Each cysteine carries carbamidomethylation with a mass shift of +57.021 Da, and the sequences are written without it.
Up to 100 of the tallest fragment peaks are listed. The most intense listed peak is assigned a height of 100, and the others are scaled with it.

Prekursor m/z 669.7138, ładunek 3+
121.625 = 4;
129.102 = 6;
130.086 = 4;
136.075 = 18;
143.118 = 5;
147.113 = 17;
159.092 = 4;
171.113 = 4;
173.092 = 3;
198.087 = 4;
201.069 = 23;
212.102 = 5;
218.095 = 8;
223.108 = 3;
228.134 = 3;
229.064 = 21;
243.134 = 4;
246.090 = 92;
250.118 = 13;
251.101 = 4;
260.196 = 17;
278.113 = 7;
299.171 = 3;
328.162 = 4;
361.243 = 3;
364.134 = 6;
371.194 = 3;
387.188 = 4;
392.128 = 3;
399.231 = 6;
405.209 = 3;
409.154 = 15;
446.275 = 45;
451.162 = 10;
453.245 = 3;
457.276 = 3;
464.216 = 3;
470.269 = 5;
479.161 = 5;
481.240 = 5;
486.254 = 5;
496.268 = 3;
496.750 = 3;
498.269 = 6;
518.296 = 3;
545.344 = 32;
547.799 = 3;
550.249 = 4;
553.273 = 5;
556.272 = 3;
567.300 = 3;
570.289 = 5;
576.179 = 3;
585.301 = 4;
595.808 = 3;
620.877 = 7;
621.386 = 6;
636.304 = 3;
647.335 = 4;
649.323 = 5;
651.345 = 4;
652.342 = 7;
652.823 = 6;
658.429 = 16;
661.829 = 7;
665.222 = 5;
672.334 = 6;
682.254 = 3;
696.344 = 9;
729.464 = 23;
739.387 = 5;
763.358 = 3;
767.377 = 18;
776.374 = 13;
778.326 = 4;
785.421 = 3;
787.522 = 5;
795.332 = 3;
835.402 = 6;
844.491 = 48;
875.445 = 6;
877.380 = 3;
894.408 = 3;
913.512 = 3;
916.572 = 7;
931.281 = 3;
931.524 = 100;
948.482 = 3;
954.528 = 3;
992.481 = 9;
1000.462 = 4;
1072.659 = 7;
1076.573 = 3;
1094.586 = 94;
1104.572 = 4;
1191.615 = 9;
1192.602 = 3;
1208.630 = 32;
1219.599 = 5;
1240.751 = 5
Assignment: RGPGQAEAPAGVESILLTIK, probability 90%
Mods: none
Theoretical neutral mass: 2006.1160 Da
Precursor mass error: +1.8 ppm
Matched intensity: 13%
Bond coverage: 11 of 19
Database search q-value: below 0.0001
From protein: Mucin-2 (MUC2, Q02817)
Taxon: Homo sapiens
Neutral mass: 2006.120 Da
Ion assignments: y1-18 = 129.10, y1-17 = 130.09, y1 = 147.11, y2 = 260.20, y3 = 361.24, b5 = 496.27, b11^2 = 496.75, b6 = 567.30, y12^2 = 620.88, b7 = 696.34, a8 = 739.39, b8 = 767.38, y7 = 787.52, y8 = 916.57, b11 = 992.48, y10 = 1072.66, y12 = 1240.75
Further peaks fit a co-eluting peptide: MNYSDAIVWLK, charge 2, m/z 670.34; its peaks: b2 = 246.09, b3 = 409.15, y3 = 446.28, y4 = 545.34, y5 = 658.43, b6 = 682.25, y6 = 729.46, b7 = 795.33, y7 = 844.49, y8 = 931.52, y9 = 1094.59, y10 = 1208.63

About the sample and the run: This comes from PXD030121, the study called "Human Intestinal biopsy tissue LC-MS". The sample analysed here came from Homo sapiens. Enzymatic digestion was performed using trypsin. Which instrument and fragmentation? Orbitrap Exploris 480 and HCD.